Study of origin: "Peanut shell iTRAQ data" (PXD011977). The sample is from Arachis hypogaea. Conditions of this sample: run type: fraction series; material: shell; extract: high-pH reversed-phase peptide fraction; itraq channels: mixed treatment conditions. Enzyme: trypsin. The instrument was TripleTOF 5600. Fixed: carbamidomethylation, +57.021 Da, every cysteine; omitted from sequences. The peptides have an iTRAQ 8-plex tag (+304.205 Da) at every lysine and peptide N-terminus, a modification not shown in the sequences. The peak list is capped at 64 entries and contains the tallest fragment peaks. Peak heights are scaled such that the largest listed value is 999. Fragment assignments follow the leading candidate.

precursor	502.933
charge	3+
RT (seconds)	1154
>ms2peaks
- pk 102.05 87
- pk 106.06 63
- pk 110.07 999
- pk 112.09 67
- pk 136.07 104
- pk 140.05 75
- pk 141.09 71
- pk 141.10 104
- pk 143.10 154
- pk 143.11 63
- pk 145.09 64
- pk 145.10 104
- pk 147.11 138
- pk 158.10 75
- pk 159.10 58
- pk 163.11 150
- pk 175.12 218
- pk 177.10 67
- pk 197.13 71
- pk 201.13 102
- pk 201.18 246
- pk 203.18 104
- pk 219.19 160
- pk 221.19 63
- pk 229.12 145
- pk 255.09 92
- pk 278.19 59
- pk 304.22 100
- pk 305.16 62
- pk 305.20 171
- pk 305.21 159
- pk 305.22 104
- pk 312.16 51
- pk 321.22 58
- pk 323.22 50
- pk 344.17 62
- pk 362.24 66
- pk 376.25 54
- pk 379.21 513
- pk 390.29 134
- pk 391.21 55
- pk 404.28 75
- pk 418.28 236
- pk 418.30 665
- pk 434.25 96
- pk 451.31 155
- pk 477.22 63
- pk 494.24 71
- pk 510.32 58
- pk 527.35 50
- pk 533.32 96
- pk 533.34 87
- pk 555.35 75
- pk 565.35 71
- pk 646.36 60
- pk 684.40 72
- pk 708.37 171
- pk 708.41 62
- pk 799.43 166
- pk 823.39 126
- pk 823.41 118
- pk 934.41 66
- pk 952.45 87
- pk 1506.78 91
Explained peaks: 175.12 (y_1 +R); 379.21 (y_3 +GF); 494.24 (y_4 +N(deam)); 708.37 (y_6 +LT); 823.39 (y_7 +D); 952.45 (y_8 +E); 418.30 (b_1 +L); 555.35 (b_2 +H); 278.19 (b_2 2+); 684.40 (b_3 +E); 799.43 (b_4 +D); 158.10 (y_1-NH3); 305.16 (y_2-NH3); 477.22 (y_4-NH3); 934.41 (y_8-H2O); 391.21 (b_4-H2O 2+); 390.29 (a_1); 527.35 (a_2); 1506.78 (p); 229.12 (internal-DL); 110.07 (imm(H)); 112.09 (imm(R-NH3))
Best candidate: LHEDLTN(deam)GFR (0.99)
Modifications: deamidation on N7
Intensity explained: 49%
Bonds covered: 7 of 9
Protein match: V-type proton ATPase catalytic subunit A (Ahy_A04g021649, A0A445DLJ6)
Residues: 691-700
Species: Arachis hypogaea